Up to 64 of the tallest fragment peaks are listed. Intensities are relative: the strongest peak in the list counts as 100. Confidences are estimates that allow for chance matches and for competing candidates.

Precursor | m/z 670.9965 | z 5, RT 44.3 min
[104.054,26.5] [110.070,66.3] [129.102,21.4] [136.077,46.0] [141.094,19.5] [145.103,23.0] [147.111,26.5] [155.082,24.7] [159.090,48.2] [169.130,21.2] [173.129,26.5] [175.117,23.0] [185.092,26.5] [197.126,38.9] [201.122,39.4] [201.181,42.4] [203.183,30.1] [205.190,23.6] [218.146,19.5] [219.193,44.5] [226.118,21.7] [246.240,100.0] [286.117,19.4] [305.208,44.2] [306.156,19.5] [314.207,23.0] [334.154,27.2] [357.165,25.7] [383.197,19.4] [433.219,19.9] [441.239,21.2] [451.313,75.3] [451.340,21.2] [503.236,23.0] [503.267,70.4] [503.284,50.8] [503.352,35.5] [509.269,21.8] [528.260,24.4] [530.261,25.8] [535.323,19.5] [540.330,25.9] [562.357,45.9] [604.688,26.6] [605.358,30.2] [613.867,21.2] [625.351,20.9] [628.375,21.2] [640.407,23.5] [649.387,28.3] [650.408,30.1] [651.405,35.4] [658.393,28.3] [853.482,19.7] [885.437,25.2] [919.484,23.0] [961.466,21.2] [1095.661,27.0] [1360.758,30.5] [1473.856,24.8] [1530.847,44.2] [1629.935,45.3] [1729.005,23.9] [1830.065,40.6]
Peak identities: 451.313 is y1, 110.070 is imm. H, 562.357 is y2-17, 1629.935 is b12, 1530.847 is b11, 1830.065 is b14, 503.352 is b2, 1360.758 is b9, 650.408 is y3, 1095.661 is b7, 1473.856 is b10, 1729.005 is b13, 640.407 is b3, 314.207 is internal-SLI
Potential peptides: {"(+304.21)-VVHLLNDQHLGVVTAATSLITTLAQK(+304.21)": "90%"}
Modifications: an iTRAQ 8-plex tag on the N-terminus and an iTRAQ 8-plex tag on K26
Calculated monoisotopic mass: 3349.9547 Da
Precursor error: -2.6 ppm
Explained intensity: 27%
Bonds covered: 11 of 25
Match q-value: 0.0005
Source protein: AP-2 complex subunit alpha (AP2A2, A0ABI7W4J1)
Protein positions: 192-217
Neutral mass: 3349.946 Da
Order taken from the database: V1-V2, L4-D7, Q8-H9, A15-L23, A24-Q25

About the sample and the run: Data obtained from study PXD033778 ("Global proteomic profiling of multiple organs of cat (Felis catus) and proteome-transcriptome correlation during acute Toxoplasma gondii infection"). The sample was obtained from Felis catus. The sample: time: 7 days post-infection. Digestion enzyme: trypsin. Instrument for these spectra: TripleTOF 5600.